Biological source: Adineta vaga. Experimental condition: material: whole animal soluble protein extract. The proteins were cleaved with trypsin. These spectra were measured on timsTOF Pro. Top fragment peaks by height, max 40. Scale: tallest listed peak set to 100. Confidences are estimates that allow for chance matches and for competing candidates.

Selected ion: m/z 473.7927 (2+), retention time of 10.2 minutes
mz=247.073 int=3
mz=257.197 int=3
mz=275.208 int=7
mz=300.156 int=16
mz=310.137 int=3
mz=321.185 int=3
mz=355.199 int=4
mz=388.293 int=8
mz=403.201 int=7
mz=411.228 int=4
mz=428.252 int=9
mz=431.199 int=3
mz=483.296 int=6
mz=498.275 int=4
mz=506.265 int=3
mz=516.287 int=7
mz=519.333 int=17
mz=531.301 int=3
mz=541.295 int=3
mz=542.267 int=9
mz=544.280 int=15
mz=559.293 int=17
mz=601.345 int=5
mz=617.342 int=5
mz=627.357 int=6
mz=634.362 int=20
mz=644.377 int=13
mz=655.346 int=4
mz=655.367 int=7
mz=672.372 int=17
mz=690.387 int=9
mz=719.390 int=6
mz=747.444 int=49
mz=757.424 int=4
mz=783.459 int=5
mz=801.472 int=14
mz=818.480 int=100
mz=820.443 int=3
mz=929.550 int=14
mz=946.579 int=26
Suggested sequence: KALDMLKK
Estimated confidence: 0.50
Runners-up: KALDMIKK (confidence 0.50)
I/L variants: identical fragment masses.
Explained peaks (top candidate): 275.208: y2 | 388.293: y3 | 519.333: y4 | 634.362: y5 | 747.444: y6 | 818.480: y7 | 428.252: b4 | 559.293: b5 | 672.372: b6 | 257.197: y2-H2O | 617.342: y5-NH3 | 411.228: b4-NH3 | 542.267: b5-NH3 | 655.346: b6-NH3 | 531.301: a5 | 644.377: a6 | 946.579: precursor | 247.073: internal DM | 300.156: internal ALD | 431.199: internal ALDM